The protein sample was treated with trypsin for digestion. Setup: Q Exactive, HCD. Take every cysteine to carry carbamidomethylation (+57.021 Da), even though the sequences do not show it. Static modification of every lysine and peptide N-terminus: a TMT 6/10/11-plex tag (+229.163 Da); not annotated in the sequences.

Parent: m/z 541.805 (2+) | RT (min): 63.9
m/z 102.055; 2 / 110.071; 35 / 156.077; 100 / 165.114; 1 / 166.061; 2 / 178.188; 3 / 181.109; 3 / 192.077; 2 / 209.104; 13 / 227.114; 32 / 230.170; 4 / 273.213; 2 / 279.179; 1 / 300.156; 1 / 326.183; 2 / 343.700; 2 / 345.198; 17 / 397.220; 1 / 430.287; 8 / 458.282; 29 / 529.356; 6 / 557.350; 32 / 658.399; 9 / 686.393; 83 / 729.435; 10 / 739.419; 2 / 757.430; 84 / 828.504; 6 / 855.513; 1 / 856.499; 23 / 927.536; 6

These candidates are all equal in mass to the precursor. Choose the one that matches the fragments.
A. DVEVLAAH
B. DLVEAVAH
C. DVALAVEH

(B)
Compare the matched b and y ions: 5 for A, 11 for B and 3 for C.

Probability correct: 99%
Peak annotations: 102.055 is imm E, 110.071 is imm H, 156.077 is y1, 209.104 is y2-H2O, 227.114 is y2, 230.170 is intact tag, 300.156 is int VEA, 326.183 is y3, 345.198 is b1, 397.220 is y4, 430.287 is a2, 458.282 is b2, 529.356 is a3, 557.350 is b3, 658.399 is a4, 686.393 is b4, 729.435 is a5, 739.419 is b5-H2O, 757.430 is b5, 828.504 is a6, 856.499 is b6, 927.536 is b7